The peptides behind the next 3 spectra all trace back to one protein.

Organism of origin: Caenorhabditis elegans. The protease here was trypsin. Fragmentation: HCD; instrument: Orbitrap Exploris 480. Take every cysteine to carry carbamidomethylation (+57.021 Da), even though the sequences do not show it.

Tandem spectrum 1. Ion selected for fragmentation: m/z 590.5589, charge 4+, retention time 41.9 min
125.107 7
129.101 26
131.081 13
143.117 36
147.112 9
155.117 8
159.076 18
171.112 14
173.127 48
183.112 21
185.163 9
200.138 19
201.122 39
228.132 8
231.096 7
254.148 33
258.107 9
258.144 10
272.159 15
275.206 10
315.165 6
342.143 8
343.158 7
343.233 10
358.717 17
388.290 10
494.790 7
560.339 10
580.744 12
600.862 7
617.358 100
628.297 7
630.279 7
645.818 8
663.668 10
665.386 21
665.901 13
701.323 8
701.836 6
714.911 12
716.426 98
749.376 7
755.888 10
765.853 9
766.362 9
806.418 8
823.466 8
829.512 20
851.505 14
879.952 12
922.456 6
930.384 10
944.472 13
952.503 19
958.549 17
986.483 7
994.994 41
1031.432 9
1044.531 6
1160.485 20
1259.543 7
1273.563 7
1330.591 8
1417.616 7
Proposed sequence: LSAVTEFTHESAQEIVGGDLKK
Estimated confidence: very strong
Next best: none
Interpreted peaks:
- y1, 147.112
- y2, 275.206
- y3, 388.290
- y5, 560.339
- y6, 617.358
- y7, 716.426
- y7^2+, 358.717
- y8, 829.512
- y9, 958.549
- y14^2+, 755.888
- y15^2+, 806.418
- y16^2+, 879.952
- y17^2+, 944.472
- y18^2+, 994.994
- y18^3+, 663.668
- y19^2+, 1044.531
- y21^3+, 749.376
- b2, 201.122
- b3, 272.159
- b9, 986.483
- b13^2+, 701.323
- b14^2+, 765.853
- y1-H2O, 129.101
- b2-H2O, 183.112
- b3-H2O, 254.148
- b12-H2O^2+, 628.297
- a2, 173.127
- int SA-CO, 131.081
- int AV-CO, 143.117
- int SA, 159.076
- int AV, 171.112
- int TE, 231.096
- int QE, 258.107
- int SAV, 258.144
- int GGDL, 343.158

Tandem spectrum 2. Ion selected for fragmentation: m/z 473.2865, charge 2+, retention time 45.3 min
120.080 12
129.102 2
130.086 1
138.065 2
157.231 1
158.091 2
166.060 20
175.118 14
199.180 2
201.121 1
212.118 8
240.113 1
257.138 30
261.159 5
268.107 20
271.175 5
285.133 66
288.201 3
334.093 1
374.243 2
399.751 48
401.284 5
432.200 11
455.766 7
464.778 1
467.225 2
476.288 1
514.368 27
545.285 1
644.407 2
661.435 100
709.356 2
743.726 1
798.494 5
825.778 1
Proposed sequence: FHFLIIR
Estimated confidence: very strong
Next best: none
Interpreted peaks:
- y1, 175.118
- y2, 288.201
- y3, 401.284
- y4, 514.368
- y5, 661.435
- y6, 798.494
- y6^2+, 399.751
- b2, 285.133
- b3, 432.200
- b4, 545.285
- y1-NH3, 158.091
- y2-NH3, 271.175
- y5-NH3, 644.407
- a2, 257.138
- int FL, 261.159
- int FLI, 374.243
- imm(F), 120.080

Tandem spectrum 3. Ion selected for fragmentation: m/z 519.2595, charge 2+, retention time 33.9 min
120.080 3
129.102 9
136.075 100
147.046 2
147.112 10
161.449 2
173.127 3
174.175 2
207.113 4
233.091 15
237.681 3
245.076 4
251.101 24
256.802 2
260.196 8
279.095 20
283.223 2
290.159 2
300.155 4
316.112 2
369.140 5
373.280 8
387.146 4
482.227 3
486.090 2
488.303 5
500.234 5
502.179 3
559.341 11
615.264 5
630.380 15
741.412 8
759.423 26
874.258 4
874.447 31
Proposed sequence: YDEAADLLK
Estimated confidence: very strong
Next best: none
Interpreted peaks:
- y1, 147.112
- y2, 260.196
- y3, 373.280
- y4, 488.303
- y5, 559.341
- y6, 630.380
- y7, 759.423
- y8, 874.447
- b2, 279.095
- y1-H2O, 129.102
- y7-H2O, 741.412
- a2, 251.101
- int DE, 245.076
- int ADL, 300.155
- int DEA, 316.112
- imm(Y), 136.075

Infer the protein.
Protein disulfide-isomerase 1 (pdi-1, Q17967).

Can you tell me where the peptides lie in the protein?
YDEAADLLK (62-70), LSAVTEFTHESAQEIVGGDLKK (234-255), FHFLIIR (256-262).

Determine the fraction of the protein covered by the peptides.
38 of 485 residues; coverage 8%.